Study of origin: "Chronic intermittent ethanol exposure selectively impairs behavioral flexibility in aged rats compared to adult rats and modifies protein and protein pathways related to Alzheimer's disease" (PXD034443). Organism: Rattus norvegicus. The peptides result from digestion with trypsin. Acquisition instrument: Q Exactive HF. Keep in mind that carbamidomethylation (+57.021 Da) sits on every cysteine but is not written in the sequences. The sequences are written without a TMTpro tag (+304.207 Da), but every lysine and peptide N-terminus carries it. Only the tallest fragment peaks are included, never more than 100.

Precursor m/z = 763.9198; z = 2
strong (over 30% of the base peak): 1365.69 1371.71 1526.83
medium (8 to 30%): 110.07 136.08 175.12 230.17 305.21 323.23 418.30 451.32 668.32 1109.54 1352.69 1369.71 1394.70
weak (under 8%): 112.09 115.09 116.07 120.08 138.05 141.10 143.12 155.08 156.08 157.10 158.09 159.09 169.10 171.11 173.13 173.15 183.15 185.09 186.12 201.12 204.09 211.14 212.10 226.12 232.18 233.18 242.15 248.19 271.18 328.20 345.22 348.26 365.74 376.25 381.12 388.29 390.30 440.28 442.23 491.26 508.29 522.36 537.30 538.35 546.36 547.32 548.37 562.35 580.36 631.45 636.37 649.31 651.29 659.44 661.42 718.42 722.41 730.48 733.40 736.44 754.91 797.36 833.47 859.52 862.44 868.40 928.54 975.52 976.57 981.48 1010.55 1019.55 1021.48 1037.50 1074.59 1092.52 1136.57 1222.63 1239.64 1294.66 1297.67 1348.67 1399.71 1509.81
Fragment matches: 175.12 -> y1 +R | 345.22 -> y3 +GL | 508.29 -> y4 +Y | 668.32 -> y5 +C | 797.36 -> y6 +E | 868.40 -> y7 +A | 981.48 -> y8 +L | 1109.54 -> y9 +Q | 418.30 -> b1 +I | 546.36 -> b2 +Q | 659.44 -> b3 +L | 730.48 -> b4 +A | 859.52 -> b5 +E | 1019.55 -> b6 +C | 1239.64 -> b8 +YG | 158.09 -> y1-NH3 | 271.18 -> y2-NH3 | 328.20 -> y3-NH3 | 491.26 -> y4-NH3 | 651.29 -> y5-NH3 | 1092.52 -> y9-NH3 | 390.30 -> a1 | 631.45 -> a3 | 754.91 -> p-H2O++ | 1526.83 -> p | 381.12 -> internal-CYG | 442.23 -> internal-QLAE | 112.09 -> immonium R-NH3 | 136.08 -> immonium Y | 305.21 -> cleaved tag
Assignment: IQLAECYGLR, 99%
Modifications: only the fixed ones; Formula: C61[13C]7H112N16[15N]2O19S; Mass error: +0.2 ppm; Share of listed intensity explained: 35%; Backbone bonds with an ion: 9 of 9; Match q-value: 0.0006; Protein: Protein-tyrosine kinase 2-beta (Ptk2b, P70600); Location: 84-93; Observed mass: 1525.825 Da; Termini: one end was not made by the enzyme; Residues whose order the peaks leave open: none